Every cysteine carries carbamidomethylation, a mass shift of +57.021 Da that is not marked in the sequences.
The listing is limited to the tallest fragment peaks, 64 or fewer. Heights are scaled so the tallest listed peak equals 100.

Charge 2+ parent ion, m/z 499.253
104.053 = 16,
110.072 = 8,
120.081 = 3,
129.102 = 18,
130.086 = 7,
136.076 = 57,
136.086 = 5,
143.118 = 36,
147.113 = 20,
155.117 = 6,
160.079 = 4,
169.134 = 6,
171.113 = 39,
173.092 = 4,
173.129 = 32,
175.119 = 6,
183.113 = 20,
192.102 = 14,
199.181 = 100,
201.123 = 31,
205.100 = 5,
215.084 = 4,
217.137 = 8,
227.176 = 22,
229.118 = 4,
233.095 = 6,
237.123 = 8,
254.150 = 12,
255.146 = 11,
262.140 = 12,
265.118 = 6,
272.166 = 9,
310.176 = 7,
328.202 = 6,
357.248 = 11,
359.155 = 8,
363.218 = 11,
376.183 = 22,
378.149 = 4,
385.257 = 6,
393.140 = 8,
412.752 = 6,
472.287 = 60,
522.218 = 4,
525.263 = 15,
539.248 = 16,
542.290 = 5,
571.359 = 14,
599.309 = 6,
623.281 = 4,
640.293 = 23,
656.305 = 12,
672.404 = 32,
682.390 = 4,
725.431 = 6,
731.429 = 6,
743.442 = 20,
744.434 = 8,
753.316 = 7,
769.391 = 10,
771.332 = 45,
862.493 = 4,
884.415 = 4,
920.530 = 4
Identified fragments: 147.113 [y1 +K]; 262.140 [y2 +D]; 376.183 [y3 +N]; 539.248 [y4 +Y]; 640.293 [y5 +T]; 771.332 [y6 +M]; 884.415 [y7 +I]; 227.176 [b2 +LI]; 129.102 [y1-H2O]; 130.086 [y1-NH3]; 359.155 [y3-NH3]; 522.218 [y4-NH3]; 753.316 [y6-H2O]; 199.181 [a2]; 393.140 [internal YND]; 104.053 [imm. M]; 136.076 [imm. Y]
Match: LIMTYNDK - very high
Calculated mass: 996.4950 Da; Backbone bonds with an ion: 7 of 7; Precursor neutral mass: 996.491 Da; Residues whose order the peaks leave open: none

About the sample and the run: Digestion enzyme: trypsin. Instrument: Q Exactive HF, HCD.